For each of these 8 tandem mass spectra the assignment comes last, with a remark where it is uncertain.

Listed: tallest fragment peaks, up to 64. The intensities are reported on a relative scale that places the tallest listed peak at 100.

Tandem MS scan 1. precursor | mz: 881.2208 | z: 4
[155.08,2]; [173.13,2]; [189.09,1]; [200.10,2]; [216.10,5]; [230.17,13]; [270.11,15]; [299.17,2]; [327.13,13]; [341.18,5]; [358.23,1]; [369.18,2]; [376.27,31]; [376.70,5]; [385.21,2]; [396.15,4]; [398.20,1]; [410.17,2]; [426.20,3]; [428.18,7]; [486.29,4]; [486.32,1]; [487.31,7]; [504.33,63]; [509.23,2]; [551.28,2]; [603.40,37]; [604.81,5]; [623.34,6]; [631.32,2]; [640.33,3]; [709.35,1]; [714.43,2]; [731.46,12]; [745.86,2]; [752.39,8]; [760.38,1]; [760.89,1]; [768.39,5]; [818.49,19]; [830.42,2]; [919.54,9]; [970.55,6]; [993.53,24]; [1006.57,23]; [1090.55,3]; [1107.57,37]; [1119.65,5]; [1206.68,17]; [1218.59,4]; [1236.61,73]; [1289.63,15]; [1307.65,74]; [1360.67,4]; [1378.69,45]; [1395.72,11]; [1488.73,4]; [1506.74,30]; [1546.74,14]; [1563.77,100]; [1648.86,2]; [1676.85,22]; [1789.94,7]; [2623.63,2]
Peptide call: (tmt)-QQHEQLNEAAQGILTGPGDVSLSTSQVQK(tmt) - 99%
Peak annotations: 155.08 int. GP; 189.09 int. ST; 200.10 int. AQ; 216.10 int. SQ; 230.17 tag ion; 270.11 int. PGD; 299.17 int. QGI; 327.13 int. GPGD; 358.23 b1; 369.18 int. PGDV; 376.27 y1; 376.70 b4++; 486.29 b2; 486.32 y2-H2O; 487.31 y2-NH3; 504.33 y2; 603.40 y3; 623.34 b3; 714.43 y4-NH3; 731.46 y4; 752.39 b4; 818.49 y5; 830.42 b13-NH3++; 919.54 y6; 993.53 b6; 1006.57 y7; 1090.55 b7-NH3; 1107.57 b7; 1119.65 y8; 1206.68 y9; 1218.59 b8-H2O; 1236.61 b8; 1289.63 b9-H2O; 1307.65 b9; 1360.67 b10-H2O; 1378.69 b10; 1488.73 b11-H2O; 1506.74 b11; 1546.74 b12-NH3; 1563.77 b12; 1648.86 a13; 1676.85 b13; 1789.94 b14

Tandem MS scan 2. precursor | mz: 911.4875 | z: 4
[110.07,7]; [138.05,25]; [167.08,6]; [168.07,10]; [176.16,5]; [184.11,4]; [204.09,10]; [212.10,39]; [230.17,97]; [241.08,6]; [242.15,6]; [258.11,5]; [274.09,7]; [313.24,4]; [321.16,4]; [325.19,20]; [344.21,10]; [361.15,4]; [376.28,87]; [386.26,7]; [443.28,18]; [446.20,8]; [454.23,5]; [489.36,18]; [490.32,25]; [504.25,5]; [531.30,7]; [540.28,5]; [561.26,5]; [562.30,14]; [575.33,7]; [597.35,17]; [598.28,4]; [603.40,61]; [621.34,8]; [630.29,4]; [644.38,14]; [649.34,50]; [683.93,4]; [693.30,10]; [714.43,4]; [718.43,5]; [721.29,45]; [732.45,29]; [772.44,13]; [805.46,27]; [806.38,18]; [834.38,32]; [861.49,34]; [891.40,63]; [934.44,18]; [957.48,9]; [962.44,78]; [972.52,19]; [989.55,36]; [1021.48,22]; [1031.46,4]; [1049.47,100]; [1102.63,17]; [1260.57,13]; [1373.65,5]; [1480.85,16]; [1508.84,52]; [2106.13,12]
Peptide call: (tmt)-TGSSSPPGGPPK(tmt)PGSQLDSM(ox)LGSLQSDLNK(tmt) - 90%
Peak annotations: 212.10 int. PGG; 230.17 tag ion; 376.28 y1; 490.32 y2; 562.30 b4; 598.28 int. PGSQLD; 603.40 y3; 621.34 a5; 649.34 b5; 718.43 y4; 805.46 y5; 957.48 b9; 1480.85 a12; 1508.84 b12; 2106.13 b18

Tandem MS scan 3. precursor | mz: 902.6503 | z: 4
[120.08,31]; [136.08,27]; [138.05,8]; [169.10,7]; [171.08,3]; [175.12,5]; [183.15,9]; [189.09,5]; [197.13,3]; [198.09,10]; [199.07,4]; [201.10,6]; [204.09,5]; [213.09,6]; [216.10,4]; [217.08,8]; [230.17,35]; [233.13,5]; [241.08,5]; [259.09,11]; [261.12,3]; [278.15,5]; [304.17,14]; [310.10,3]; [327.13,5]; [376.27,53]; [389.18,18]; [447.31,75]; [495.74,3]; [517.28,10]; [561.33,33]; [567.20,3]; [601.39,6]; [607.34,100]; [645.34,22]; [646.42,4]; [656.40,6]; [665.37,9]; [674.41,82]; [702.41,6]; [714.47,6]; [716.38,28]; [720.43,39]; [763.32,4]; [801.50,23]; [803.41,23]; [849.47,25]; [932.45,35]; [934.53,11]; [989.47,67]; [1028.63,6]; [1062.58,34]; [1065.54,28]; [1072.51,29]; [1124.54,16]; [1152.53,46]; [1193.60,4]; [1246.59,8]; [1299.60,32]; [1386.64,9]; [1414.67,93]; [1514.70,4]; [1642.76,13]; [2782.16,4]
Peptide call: (tmt)-EGTQASEGYFSQS(ph)QEEEFAQSEELC(cam)AK(tmt) - 98%
Peak annotations: 120.08 F immonium; 136.08 Y immonium; 189.09 int. SE-CO; 198.09 int. SQ-H2O; 199.07 int. SE-H2O; 216.10 int. SQ; 217.08 int. SE; 230.17 tag ion; 241.08 int. EE-H2O; 259.09 int. EE; 304.17 y3++; 376.27 y1; 447.31 y2; 517.28 b3; 607.34 y3; 645.34 b4; 716.38 b5; 720.43 y4; 803.41 b6; 849.47 y5; 932.45 b7; 989.47 b8; 1065.54 y7; 1124.54 a9; 1152.53 b9; 1193.60 y8; 1299.60 b10; 1386.64 b11; 1514.70 b12

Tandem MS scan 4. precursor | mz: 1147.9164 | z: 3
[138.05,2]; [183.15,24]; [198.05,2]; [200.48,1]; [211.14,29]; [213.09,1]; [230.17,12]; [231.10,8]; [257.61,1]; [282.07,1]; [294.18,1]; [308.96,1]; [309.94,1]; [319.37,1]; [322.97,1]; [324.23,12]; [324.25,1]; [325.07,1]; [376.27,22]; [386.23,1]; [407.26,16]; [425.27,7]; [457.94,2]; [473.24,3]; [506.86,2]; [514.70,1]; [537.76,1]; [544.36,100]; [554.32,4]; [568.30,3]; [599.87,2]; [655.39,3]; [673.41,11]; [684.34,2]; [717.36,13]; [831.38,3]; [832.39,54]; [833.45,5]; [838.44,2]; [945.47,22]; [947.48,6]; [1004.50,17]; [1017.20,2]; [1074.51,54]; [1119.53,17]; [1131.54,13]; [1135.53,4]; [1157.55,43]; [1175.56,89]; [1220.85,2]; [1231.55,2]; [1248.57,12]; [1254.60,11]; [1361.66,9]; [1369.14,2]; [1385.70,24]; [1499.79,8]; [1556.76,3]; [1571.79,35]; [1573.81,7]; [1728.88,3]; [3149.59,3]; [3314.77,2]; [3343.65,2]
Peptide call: (ac)-SDK(tmt)DDIETPLLTEAAPILEDGNC(cam)EPAK(tmt) - 99%
Peak annotations: 183.15 int. PL-CO; 211.14 int. PL; 213.09 int. ET-H2O; 230.17 tag ion; 231.10 int. ET; 324.23 int. PLL; 376.27 y1; 425.27 int. TPLL; 473.24 b6++; 537.76 b7++; 544.36 y3; 554.32 int. PLLTE; 568.30 int. PILED; 655.39 y4-H2O; 673.41 y4; 684.34 b10-H2O++; 717.36 b4; 832.39 b5; 833.45 y5; 945.47 b6; 947.48 y6; 1004.50 y7; 1074.51 b7; 1119.53 y8; 1157.55 b8-H2O; 1175.56 b8; 1231.55 y9-NH3; 1248.57 y9; 1254.60 b9-H2O; 1361.66 y10; 1385.70 b10; 1571.79 y12; 1728.88 b13

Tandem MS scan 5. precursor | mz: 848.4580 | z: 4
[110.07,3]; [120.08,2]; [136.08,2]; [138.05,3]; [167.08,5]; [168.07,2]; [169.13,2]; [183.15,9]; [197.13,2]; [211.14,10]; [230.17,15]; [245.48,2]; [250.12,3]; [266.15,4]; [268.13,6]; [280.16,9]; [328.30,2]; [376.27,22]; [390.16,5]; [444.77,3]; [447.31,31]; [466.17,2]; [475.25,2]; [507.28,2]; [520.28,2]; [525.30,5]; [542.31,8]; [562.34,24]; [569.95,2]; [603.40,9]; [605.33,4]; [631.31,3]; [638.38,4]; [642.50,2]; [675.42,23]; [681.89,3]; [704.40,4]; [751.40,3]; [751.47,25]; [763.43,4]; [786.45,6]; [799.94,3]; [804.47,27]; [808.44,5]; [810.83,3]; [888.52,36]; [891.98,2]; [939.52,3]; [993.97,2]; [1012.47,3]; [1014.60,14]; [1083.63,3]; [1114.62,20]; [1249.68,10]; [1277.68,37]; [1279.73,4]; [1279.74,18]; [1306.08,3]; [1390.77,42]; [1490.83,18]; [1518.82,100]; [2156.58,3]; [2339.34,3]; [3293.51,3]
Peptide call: (tmt)-TGHILHPEYLQPLPSTPVS(ph)PIELDAK(tmt) - 99%
Peak annotations: 110.07 H immonium; 136.08 Y immonium; 169.13 int. PV-CO; 183.15 int. PL-CO; 197.13 int. PV; 211.14 int. PL; 230.17 tag ion; 376.27 y1; 390.16 int. PEY; 444.77 b6++; 447.31 y2; 507.28 b3-H2O; 525.30 b3; 542.31 y8-H3PO4++; 562.34 y3; 631.31 int. PEYLQ; 638.38 b4; 675.42 y4; 751.40 b11-NH3++; 751.47 b5; 786.45 y5-H2O; 804.47 y5; 808.44 b12++; 888.52 b6; 1014.60 y7; 1083.63 y8-H3PO4; 1114.62 b8; 1249.68 a9; 1277.68 b9; 1279.74 y10-H3PO4; 1390.77 b10; 1490.83 a11; 1518.82 b11

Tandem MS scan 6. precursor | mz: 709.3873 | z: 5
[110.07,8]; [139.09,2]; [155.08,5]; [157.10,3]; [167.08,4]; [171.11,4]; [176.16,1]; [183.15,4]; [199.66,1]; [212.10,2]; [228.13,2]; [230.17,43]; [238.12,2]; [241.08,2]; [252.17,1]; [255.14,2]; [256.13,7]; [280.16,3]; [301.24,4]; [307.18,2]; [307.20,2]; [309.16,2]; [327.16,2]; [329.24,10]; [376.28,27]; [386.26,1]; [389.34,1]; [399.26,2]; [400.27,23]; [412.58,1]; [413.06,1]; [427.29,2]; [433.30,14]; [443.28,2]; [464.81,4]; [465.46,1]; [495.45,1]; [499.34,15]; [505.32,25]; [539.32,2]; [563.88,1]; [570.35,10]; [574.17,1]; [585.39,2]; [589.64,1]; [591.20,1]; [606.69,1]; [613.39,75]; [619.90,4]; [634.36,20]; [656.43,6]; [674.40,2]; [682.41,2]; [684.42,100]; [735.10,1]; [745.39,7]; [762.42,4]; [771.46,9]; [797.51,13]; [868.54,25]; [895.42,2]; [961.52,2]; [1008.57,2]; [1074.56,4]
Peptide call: (tmt)-VAVNALAVGEPGTASK(tmt)PAS(ph)PIGGPTQEEK(tmt) - 70% or (tmt)-VAVNALAVGEPGTAS(ph)K(tmt)PASPIGGPTQEEK(tmt) - 10% or (tmt)-VAVNALAVGEPGT(ph)ASK(tmt)PASPIGGPTQEEK(tmt) - 5%
Peak annotations for the first candidate: 155.08 int. PG; 157.10 int. VG; 171.11 int. AV; 212.10 int. GGP; 228.13 int. AVG; 230.17 tag ion; 238.12 int. PGT-H2O; 256.13 int. PGT; 301.24 a1; 309.16 int. PTQ-H2O; 327.16 int. PTQ; 329.24 b1; 376.28 y1; 400.27 b2; 499.34 b3; 505.32 y2; 585.39 a4; 613.39 b4; 634.36 y3; 656.43 a5; 684.42 b5; 745.39 y4-NH3; 762.42 y4; 771.46 int. PGTASK(tmt); 797.51 b6; 868.54 b7; 1074.56 y8

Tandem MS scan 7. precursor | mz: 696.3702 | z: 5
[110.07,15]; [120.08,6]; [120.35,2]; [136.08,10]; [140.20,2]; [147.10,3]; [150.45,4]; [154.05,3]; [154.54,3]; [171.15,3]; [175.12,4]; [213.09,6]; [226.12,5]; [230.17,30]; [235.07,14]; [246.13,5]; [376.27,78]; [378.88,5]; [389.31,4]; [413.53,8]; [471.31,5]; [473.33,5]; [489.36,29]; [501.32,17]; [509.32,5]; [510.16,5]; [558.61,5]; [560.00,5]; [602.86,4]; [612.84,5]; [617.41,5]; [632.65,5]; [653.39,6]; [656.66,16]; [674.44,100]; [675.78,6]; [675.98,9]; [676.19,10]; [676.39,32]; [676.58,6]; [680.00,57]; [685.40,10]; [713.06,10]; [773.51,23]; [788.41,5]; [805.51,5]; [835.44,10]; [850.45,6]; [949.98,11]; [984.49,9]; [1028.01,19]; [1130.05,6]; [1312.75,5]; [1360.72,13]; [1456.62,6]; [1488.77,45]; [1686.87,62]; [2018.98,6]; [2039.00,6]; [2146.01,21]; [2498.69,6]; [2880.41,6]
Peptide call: (tmt)-IQHSITAQDHQPTPDSC(cam)IISM(ox)VVGQLK(tmt) - 90%
Peak annotations: 110.07 H immonium; 213.09 int. PD; 226.12 int. QP; 230.17 tag ion; 235.07 int. SM(ox); 376.27 y1; 471.31 b2; 489.36 y2; 617.41 y3; 674.44 y4; 773.51 y5; 949.98 b15++; 984.49 b16-H2O++; 1130.05 b18++; 1360.72 b10; 1488.77 b11; 1686.87 b13; 2146.01 b17

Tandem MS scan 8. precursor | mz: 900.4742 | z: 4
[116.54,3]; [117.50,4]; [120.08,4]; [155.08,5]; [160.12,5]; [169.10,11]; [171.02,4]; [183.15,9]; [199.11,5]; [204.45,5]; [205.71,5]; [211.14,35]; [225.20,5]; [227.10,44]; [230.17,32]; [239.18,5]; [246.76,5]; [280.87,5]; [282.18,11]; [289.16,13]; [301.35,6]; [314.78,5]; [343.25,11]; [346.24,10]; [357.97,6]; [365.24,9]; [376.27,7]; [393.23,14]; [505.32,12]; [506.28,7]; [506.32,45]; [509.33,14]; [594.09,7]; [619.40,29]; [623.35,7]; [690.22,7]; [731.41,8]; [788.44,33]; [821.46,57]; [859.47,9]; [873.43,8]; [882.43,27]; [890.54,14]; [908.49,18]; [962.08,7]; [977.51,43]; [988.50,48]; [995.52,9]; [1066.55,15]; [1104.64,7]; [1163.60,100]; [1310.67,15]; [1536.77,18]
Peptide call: (tmt)-LPS(ph)PLGNPALPLVSAVSNSSQGTTAAAGPEEK(tmt) - 90%
Peak annotations: 230.17 tag ion; 282.18 int. PAL; 343.25 b1; 376.27 y1; 505.32 y2; 509.33 b3-H3PO4; 731.41 y4; 788.44 y5; 859.47 y6; 873.43 y16-H2O++; 882.43 y16++; 890.54 b7-H3PO4; 988.50 b7

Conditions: The sample was obtained from Homo sapiens. The proteins underwent trypsin digestion. Tandem mass spectra were obtained on Q Exactive. Fragments with a clear isotope pattern were recalculated as singly charged ions.